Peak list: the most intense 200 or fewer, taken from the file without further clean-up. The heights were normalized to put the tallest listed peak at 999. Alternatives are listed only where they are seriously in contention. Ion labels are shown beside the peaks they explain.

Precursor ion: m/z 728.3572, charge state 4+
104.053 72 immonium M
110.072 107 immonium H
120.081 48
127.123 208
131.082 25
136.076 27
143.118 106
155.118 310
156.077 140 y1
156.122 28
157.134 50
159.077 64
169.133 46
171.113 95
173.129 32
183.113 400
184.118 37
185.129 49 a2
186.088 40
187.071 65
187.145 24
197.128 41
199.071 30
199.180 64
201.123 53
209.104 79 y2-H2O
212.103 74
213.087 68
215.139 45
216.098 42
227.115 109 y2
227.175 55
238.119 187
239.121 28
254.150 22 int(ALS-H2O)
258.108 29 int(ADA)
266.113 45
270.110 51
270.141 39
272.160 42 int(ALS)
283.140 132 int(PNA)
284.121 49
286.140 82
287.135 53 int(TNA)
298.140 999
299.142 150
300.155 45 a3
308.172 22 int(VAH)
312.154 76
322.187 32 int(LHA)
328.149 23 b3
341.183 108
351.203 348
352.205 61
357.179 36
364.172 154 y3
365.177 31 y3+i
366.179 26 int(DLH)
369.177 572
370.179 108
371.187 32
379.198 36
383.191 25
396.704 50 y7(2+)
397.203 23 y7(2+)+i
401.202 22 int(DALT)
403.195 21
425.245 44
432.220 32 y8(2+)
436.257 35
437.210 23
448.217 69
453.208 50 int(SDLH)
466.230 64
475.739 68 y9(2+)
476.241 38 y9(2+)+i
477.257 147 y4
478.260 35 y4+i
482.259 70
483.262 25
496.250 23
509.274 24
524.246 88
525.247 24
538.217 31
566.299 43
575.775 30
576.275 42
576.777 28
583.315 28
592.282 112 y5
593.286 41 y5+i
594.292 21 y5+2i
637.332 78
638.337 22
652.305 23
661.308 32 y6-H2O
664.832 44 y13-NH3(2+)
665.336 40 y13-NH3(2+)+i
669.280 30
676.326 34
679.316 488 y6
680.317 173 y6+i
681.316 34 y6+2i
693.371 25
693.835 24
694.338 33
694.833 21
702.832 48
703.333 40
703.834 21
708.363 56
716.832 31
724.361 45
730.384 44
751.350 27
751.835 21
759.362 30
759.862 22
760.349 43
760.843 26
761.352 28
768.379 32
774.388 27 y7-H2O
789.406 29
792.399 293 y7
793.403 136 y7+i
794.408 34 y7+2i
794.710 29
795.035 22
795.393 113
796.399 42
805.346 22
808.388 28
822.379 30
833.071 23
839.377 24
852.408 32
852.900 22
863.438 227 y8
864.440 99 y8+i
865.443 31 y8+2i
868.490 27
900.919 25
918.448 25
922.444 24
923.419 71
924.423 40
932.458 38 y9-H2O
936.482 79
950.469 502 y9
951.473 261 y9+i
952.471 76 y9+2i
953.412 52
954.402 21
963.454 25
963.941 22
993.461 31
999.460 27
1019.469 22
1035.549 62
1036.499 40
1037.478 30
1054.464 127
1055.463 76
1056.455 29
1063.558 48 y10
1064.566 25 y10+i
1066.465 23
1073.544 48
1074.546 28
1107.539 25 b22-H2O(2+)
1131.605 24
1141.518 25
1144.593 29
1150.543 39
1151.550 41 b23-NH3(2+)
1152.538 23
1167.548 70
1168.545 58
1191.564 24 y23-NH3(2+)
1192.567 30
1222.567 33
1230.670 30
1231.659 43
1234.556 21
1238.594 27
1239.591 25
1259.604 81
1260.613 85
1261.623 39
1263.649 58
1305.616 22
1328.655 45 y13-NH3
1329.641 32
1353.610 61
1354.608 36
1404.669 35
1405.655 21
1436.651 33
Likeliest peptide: [+42.0106]-VADALTNAVAHVDDMPNALSALSDLHAH
Conf.: highly likely
Alternatives: n/a
Modifications: acetylation on the N-terminus
Elemental formula: C124H196N36O43S
Theoretical neutral mass: 2909.3978 Da
Cleavages seen: 11 of 27
Source protein: Hemoglobin subunit alpha (HBA1, P69905)

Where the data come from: Biological source: Homo sapiens. Sample conditions: material: formalin-fixed paraffin-embedded tumor tissue; clinical group: diffuse large B-cell lymphoma; mixed: patient tumor and super-SILAC cell line standard; extract: tryptic peptides, strong anion exchange fractionation. Note that fragmentation was by HCD.